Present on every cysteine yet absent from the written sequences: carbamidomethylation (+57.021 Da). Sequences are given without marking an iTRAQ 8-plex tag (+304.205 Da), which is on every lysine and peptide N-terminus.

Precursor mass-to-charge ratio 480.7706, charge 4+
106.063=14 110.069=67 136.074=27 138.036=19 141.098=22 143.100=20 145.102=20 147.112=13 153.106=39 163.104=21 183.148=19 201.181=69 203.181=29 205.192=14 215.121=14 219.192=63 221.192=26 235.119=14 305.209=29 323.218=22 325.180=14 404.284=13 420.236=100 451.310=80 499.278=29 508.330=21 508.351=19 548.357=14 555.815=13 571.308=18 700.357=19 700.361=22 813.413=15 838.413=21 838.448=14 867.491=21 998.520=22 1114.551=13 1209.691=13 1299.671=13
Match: DVDGFHPLNIGK, probability 90%
PTMs: only the fixed ones; Theoretical neutral mass: 1919.0726 Da; Precursor error: -10.0 ppm; Share of listed intensity explained: 33%; Cleavages seen: 5 of 11; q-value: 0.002; Precursor neutral mass: 1919.053 Da; Residues the ladder does not order: V2-F5, H6-N9
Interpreted peaks:
  110.069 immonium H
  305.209 cleaved tag
  325.180 int(PLN)
  420.236 b1
  451.310 y1
  508.330 y2
  838.413 b5
  1299.671 b9

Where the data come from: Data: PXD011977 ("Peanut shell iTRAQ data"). Sample: Arachis hypogaea. Experimental condition: run type: fraction series; material: shell; extract: high-pH reversed-phase peptide fraction; itraq channels: mixed treatment conditions. Digest: trypsin. Acquisition instrument: TripleTOF 5600.